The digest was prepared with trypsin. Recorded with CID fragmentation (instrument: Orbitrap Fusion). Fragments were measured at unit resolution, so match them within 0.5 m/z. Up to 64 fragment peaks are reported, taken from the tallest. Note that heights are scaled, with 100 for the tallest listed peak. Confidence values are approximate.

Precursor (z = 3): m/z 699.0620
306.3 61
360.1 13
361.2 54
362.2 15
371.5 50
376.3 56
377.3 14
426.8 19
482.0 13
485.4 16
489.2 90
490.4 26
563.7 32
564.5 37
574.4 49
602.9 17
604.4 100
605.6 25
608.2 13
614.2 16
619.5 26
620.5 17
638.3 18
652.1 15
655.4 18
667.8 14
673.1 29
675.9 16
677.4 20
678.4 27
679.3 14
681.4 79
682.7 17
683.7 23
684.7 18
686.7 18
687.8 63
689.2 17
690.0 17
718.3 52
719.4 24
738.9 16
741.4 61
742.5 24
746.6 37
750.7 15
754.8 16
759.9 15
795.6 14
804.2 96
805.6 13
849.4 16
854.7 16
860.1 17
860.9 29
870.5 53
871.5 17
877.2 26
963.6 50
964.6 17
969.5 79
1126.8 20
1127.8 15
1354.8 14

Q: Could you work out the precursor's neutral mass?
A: It is 2094.164 Da, since (m/z − 1.00728) × 3 gives that value.

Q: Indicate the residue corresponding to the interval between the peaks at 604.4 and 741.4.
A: Observed 137.0, residue mass 137.1, matched to histidine (H).

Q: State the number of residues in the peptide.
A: 13 amino acid residues.

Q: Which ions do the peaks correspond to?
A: 371.5 y4++, 376.3 y1, 377.3 y1 M+1, 485.4 y6++, 489.2 y2, 490.4 y2 M+1, 563.7 b7++, 604.4 y3, 619.5 b3, 738.9 y10++, 741.4 y4, 742.5 y4 M+1, 746.6 b10++, 795.6 y11++, 804.2 b11++, 849.4 b5, 870.5 y5, 871.5 y5 M+1, 877.2 y12++, 963.6 b6, 964.6 b6 M+1, 969.5 y6, 1354.8 b9

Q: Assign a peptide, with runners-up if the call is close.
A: (tmt)-IYIVMNYVEHDLK(tmt), probability 99%

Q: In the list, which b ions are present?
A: b3, b5, b6, b7, b9, b10 and b11.

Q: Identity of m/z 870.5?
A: m/z 870.5 is due to y5, that is, the last 5 residues (EHDLK), charge 1+.

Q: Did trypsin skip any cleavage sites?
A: No missed sites.